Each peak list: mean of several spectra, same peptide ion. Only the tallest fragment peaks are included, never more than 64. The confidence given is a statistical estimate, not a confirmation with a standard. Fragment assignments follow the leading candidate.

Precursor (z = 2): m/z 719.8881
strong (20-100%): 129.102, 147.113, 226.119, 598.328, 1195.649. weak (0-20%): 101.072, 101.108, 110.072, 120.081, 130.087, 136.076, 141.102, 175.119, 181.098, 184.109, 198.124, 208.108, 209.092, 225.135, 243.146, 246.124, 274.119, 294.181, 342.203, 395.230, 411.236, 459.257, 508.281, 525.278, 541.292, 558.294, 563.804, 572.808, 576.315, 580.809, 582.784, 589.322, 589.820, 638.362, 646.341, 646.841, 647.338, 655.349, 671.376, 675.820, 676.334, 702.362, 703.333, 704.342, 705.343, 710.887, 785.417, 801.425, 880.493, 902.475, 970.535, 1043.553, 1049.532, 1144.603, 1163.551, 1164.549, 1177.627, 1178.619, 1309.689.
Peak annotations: {"147.11": "y1", "294.18": "y2", "395.23": "y3", "558.29": "y4", "671.38": "y5", "785.42": "y6", "243.15": "b2", "646.84": "b10++", "129.10": "y1-H2O", "130.09": "y1-NH3", "541.29": "y8-H2O++", "1178.62": "y9-H2O", "589.82": "y9-H2O++", "225.14": "b2-H2O", "226.12": "b2-NH3", "101.11": "a1", "710.89": "p-H2O++", "525.28": "internal LYTF", "101.07": "imm. Q", "120.08": "imm. F", "136.08": "imm. Y", "647.34": "b10++ 13C"}
Assignment: KNPQK(cm)NLYTFK
Confidence: near certain
Next best: none
Calculated monoisotopic mass: 1437.7616 Da; Share of listed intensity explained: 42%; Bond coverage: 7 of 10; Species: Escherichia coli; Stretches of unproven order: K1-N2, P3-K5

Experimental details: Species of origin: Escherichia coli. Note that fragmentation was by HCD.